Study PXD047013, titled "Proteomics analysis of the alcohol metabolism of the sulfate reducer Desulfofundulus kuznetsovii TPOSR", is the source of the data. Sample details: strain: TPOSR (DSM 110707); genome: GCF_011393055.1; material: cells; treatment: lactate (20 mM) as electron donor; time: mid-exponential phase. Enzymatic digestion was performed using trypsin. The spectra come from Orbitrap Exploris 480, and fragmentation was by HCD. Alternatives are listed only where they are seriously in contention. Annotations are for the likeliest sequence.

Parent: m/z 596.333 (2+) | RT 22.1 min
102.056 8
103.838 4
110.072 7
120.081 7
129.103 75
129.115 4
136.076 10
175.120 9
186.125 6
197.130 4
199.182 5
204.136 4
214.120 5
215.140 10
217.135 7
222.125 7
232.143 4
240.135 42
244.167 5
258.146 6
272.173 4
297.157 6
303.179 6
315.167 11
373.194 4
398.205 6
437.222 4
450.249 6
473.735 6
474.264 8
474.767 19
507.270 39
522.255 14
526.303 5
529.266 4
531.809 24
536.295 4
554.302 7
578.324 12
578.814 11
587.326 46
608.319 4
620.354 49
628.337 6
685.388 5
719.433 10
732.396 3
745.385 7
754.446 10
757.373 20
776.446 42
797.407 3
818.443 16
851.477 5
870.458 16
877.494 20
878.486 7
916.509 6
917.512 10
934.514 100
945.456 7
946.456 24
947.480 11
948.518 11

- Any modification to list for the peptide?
  No reportable modification.

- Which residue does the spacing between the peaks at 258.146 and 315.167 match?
  Peak-to-peak difference 57.021; matches glycine (G), residue mass 57.021.

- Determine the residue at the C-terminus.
  Arginine, i.e. R.

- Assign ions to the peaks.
  y1 +R	175.120
y2 +G	232.143
y3 +A	303.179
y4 +F	450.249
y5 +G	507.270
y6 +L	620.354
y8 +GV	776.446
y9 +T	877.494
y10 +G	934.514
y11^2 +K	531.809
b2 +EK	258.146
b3 +G	315.167
b7	685.388
y10-H2O	916.509
b2-H2O	240.135
b3-H2O	297.157
b4-H2O	398.205
b6-H2O	554.302
a1	102.056
parent-H2O^2	587.326
internal KG	186.125
imm. F	120.081
imm. R	129.115

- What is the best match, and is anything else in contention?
  EKGTGVLGFAGR (99%)